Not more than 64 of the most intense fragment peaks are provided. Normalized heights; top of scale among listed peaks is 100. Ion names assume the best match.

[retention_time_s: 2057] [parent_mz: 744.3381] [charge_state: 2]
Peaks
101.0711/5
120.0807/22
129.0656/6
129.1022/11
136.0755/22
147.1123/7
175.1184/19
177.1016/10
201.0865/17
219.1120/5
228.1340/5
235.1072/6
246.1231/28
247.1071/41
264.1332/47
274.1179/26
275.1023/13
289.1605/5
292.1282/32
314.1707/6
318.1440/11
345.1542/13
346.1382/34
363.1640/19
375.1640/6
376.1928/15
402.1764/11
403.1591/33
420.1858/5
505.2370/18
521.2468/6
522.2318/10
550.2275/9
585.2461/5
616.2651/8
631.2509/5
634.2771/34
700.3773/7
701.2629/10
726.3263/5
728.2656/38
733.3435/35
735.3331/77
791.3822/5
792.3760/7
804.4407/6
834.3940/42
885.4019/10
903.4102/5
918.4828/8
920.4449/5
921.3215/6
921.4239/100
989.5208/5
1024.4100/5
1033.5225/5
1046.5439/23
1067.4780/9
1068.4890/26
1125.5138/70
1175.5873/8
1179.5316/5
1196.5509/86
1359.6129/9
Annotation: 175.1184: y1 +R, 289.1605: y2 +N, 376.1928: y3 +S, 505.2370: y4 +E, 634.2771: y5 +E, 733.3435: y6 +V, 834.3940: y7 +T, 921.4239: y8 +S, 1068.4890: y9 +F, 1125.5138: y10 +G, 1196.5509: y11 +A, 1359.6129: y12 +Y, 292.1282: b2 +QY, 363.1640: b3 +A, 420.1858: b4 +G, 616.2651: y5-H2O, 903.4102: y8-H2O, 1179.5316: y11-NH3, 274.1179: b2-H2O, 275.1023: b2-NH3, 345.1542: b3-H2O, 346.1382: b3-NH3, 402.1764: b4-H2O, 403.1591: b4-NH3, 550.2275: b5-NH3, 101.0711: a1, 264.1332: a2, 735.3331: prec-H2O 2+, 129.0656: internal AG, 235.1072: internal YA, 120.0807: immonium F, 136.0755: immonium Y
Possible identities:
#1 QYAGFSTVEESNR, fairly confident, 90%
PTMs: none; Formula: C63H94N18O24; Theoretical neutral mass: 1486.6688 Da; Precursor mass error: -4.8 ppm; Bond coverage: 12 of 12; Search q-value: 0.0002

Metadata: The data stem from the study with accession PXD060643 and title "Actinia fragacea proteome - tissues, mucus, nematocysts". Sample species: Actinia fragacea. Sample conditions: material: nematocysts; extract: SDT buffer protein extract, trypsin digest. Proteins were subjected to digestion with trypsin. Acquisition instrument: Q Exactive HF.